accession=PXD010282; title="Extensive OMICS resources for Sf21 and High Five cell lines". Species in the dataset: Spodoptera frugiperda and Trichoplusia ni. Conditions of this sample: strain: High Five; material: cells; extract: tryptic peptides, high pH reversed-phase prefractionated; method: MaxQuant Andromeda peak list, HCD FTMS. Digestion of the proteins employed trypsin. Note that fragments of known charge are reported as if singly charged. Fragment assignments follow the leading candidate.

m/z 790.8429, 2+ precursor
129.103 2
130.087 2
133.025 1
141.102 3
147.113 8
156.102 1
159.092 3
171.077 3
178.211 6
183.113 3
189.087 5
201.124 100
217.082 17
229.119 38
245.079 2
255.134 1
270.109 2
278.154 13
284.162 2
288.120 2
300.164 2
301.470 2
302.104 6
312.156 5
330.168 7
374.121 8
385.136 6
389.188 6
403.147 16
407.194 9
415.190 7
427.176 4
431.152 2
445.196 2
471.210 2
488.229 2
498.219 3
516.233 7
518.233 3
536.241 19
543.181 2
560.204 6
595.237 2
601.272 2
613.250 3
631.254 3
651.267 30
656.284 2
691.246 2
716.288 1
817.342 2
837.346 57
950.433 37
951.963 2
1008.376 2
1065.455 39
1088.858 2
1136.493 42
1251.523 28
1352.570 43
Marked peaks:
147.113	y1 +K
278.154	y2 +M
407.194	y3 +E
536.241	y4 +E
651.267	y5 +D
837.346	y6 +W
950.433	y7 +L
1065.455	y8 +D
1136.493	y9 +A
1251.523	y10 +D
1352.570	y11 +T
229.119	b2 +DL
330.168	b3 +T
445.196	b4 +D
516.233	b5 +A
631.254	b6 +D
129.103	y1-H2O
130.087	y1-NH3
389.188	y3-H2O
518.233	y4-H2O
312.156	b3-H2O
427.176	b4-H2O
498.219	b5-H2O
613.250	b6-H2O
201.124	a2
189.087	internal-TD-CO
217.082	internal-TD
245.079	internal-DE
270.109	internal-TDA-H2O
288.120	internal-TDA
374.121	internal-DEE
403.147	internal-TDAD
560.204	internal-WDEE
159.092	imm W
Interpretation: DLTDADLWDEEMK
Est. probability: 0.99
Other possibilities: none
Modified residues: none; Chemical formula: C67H101N15O27S; Calculated mass: 1579.6712 Da; Error: +0.0 ppm; Residues whose order the peaks leave open: D1-L2